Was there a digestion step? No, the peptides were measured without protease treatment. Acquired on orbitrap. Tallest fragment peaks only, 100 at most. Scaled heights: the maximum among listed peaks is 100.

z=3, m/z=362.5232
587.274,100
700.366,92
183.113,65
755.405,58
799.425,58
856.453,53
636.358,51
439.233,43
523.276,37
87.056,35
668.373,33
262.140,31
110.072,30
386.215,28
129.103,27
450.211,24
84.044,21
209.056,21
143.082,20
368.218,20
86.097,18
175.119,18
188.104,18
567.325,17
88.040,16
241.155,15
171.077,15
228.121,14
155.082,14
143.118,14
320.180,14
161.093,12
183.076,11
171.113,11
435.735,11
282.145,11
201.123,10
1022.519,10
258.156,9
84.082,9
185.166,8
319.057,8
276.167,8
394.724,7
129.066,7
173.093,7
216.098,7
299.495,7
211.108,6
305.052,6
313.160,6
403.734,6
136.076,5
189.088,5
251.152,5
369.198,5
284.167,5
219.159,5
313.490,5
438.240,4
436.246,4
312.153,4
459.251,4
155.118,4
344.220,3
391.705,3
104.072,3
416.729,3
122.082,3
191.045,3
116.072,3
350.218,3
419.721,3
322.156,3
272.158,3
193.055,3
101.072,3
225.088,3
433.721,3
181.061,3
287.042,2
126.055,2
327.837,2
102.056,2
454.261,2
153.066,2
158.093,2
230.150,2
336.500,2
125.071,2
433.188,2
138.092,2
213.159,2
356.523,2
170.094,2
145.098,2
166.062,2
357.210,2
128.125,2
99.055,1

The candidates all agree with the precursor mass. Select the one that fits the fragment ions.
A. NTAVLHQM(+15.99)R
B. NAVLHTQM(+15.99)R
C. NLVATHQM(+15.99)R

Chosen: A (NTAVLHQM(+15.99)R). Match counts for b and y ions: 7 for A, 4 for B and 5 for C.

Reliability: very high
Peaks accounted for: 175.12: y1, 322.16: y2, 450.21: y3, 587.27: y4, 799.43: y6, 435.74: y7(2+), 216.10: b2, 158.09: y1-17, 258.16: y2-64, 153.07: y2-17(2+), 386.22: y3-64, 433.19: y3-17, 523.28: y4-64, 636.36: y5-64, 391.71: y6-17(2+), 403.73: y7-64(2+), 87.06: a1, 188.10: a2, 356.52: precursor-18(3+), 350.22: VLH internal, 84.04: Q-17 immonium, 86.10: L/I immonium, 101.07: Q immonium, 110.07: H immonium